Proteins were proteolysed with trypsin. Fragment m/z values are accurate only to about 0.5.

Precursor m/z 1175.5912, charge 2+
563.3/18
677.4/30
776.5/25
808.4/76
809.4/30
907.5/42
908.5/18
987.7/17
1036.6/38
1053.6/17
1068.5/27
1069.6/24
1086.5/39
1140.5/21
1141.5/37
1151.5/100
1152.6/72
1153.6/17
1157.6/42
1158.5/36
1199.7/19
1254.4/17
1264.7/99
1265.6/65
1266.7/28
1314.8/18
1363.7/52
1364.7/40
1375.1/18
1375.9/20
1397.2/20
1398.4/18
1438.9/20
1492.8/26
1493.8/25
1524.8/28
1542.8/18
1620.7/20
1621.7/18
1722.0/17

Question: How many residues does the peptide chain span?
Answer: Residues: 21.

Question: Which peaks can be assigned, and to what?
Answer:
ion	m/z
y5	563.3
y6	677.4
y7	808.4
y8	907.5
y9	1036.6
y10	1151.5
y11	1264.7
y12	1363.7
y13	1492.8
y14	1620.7
y15	1722.0
b9	987.7
b10	1086.5
b11	1199.7
b12	1314.8
b14	1542.8
y19-H2O 2+	1053.6
b10-H2O	1068.5
b14-H2O	1524.8
y7 isotope	809.4
y8 isotope	908.5
y10 isotope	1152.6
y11 isotope	1265.6
y12 isotope	1364.7
y13 isotope	1493.8
y14 isotope	1621.7

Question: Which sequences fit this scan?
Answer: LLSLSDTQEVIDEVMNSELSK, confident, 99%

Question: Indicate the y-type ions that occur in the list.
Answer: y5, y6, y7, y8, y9, y10, y11, y12, y13, y14 and y15.

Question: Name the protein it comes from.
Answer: Vitellogenin (A0A8W8LNZ3), residues 1338 to 1358; it is shared, with other genes numbering 2.

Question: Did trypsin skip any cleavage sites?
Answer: Zero missed sites.